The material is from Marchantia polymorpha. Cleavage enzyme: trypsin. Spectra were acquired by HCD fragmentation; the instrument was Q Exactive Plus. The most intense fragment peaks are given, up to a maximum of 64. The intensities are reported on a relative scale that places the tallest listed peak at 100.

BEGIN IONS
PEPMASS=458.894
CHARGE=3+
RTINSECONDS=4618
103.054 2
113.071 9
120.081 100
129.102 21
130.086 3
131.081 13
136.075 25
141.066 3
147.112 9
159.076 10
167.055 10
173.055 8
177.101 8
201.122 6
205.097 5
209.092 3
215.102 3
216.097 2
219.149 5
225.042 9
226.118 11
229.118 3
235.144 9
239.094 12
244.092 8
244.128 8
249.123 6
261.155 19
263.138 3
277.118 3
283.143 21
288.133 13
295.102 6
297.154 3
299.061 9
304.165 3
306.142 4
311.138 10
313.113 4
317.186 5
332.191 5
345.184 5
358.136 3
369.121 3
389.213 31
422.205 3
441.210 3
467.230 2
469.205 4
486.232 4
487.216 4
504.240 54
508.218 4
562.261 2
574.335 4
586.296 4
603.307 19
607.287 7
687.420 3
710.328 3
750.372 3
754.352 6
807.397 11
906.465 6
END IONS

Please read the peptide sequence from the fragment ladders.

Neutral precursor mass: 1373.660 Da, from m/z 458.894 at charge 3+.

From the C-terminus, the y series, with water plus one proton (19.018) as its origin:
y1 147.112: +128.094 = K
y2 261.155: +114.043 = N
y3 332.191: +71.036 = A
y4 389.213: +57.022 = G
y5 504.240: +115.027 = D
y6 603.307: +99.067 = V
y7 750.372: +147.065 = F
y8 807.397: +57.025 = G
y9 906.465: +99.068 = V
End of the y ladder to MH+: 468.20 = a stretch that the mass alone does not identify

We read the b series from the N-terminus, starting from a proton (1.007):
b2 159.076: +158.069 = a gap that fits A + S, or G + T (order open)
b3 306.142: +147.066 = F
b4 469.205: +163.063 = Y

Partial sequence: [gap 158.069]FYVGFVDGANK.

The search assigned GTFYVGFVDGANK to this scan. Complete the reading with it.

GT accounts for the 158.069 gap (calc. 158.069).
Total: 1373.662 Da calculated, 1373.660 Da from the precursor.

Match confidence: almost certain
Peak labels:
147.11	y1
261.16	y2
131.08	y2(2+)
332.19	y3
389.21	y4
504.24	y5
603.31	y6
750.37	y7
807.40	y8
906.47	y9
159.08	b2
306.14	b3
469.21	b4
129.10	y1-H2O
130.09	y1-NH3
244.13	y2-NH3
486.23	y5-H2O
487.22	y5-NH3
141.07	b2-H2O
288.13	b3-H2O
607.29	b6-H2O
754.35	b7-H2O
441.21	a4
173.06	internal DG
177.10	internal GF-CO
205.10	internal GF
215.10	internal VD
235.14	internal YV-CO
244.09	internal DGA
249.12	internal TF
263.14	internal YV
283.14	internal FY-CO
304.17	internal VGF
311.14	internal FY
358.14	internal DGAN
467.23	internal FYVG
120.08	F immonium
136.08	Y immonium